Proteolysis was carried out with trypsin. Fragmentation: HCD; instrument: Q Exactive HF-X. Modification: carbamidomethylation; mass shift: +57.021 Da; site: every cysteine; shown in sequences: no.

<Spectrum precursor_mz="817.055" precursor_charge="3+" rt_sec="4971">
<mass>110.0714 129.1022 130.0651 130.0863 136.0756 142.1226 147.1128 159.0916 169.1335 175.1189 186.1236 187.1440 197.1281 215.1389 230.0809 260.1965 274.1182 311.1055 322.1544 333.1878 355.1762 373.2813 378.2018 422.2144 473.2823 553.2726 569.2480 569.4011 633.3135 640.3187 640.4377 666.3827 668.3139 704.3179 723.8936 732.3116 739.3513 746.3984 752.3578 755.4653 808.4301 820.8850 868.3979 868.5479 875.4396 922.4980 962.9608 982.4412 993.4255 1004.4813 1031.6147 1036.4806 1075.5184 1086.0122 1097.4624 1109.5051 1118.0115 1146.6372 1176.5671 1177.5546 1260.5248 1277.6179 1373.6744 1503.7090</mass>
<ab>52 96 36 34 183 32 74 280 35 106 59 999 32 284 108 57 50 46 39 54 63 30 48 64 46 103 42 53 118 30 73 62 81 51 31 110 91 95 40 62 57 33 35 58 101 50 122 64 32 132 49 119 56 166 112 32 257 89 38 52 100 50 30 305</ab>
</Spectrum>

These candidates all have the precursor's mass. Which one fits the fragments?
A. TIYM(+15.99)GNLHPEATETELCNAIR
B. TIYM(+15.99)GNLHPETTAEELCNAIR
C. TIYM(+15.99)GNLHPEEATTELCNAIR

Chosen: B (TIYM(+15.99)GNLHPETTAEELCNAIR).

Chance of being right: 0.99
Fragment annotation: 110.0714 imm. H | 136.0756 imm. Y | 175.1189 y1 | 187.1440 a2 | 197.1281 b2-H2O | 215.1389 b2 | 311.1055 internal-YM(+15.99) | 378.2018 b3 | 422.2144 internal-GNLH | 473.2823 y4 | 633.3135 y5 | 746.3984 y6 | 752.3578 y13²⁺ | 820.8850 y14²⁺ | 875.4396 y7 | 962.9608 y17²⁺ | 1004.4813 y8 | 1036.4806 y18²⁺ | 1075.5184 y9 | 1086.0122 y19-CH4SO²⁺ | 1109.5051 y19-NH3²⁺ | 1118.0115 y19²⁺ | 1176.5671 y10 | 1277.6179 y11 | 1503.7090 y13